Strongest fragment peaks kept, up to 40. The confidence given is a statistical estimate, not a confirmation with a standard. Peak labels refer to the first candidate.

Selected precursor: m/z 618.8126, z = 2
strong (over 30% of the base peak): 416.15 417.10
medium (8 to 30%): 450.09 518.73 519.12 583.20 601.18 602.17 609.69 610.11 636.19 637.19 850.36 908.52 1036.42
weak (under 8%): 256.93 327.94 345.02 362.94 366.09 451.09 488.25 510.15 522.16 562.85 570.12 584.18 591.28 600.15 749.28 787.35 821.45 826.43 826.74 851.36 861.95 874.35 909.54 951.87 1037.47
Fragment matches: y3-H2O (345.02), y4 (450.09), y4 iso1 (451.09), b4 (488.25), y8(2+) (518.73), b5-H2O (583.20), b5-H2O iso1 (584.18), b5 (601.18), precursor-H2O(2+) (609.69), y5 (636.19), y5 iso1 (637.19), y6 (749.28), b6 (787.35), y7 (850.36), y7 iso1 (851.36), b7 (874.35), y8 (1036.42), y8 iso1 (1037.47)
Ranked matches:
1) SLWTLWSGMR (prob. 0.99)
Mods: none | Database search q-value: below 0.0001 | Observed mass: 1235.611 Da | Stretches of unproven order: S1-L2, G8-R10

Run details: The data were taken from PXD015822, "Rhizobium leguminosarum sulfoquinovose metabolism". Organism: Rhizobium cf. leguminosarum. Sample details: material: whole cell lysate; treatment: sulfoquinovose. Protease: trypsin. Mass spectrometer: LTQ Orbitrap Elite. Fragmentation method: CID. Fragment tolerance: 0.5 m/z.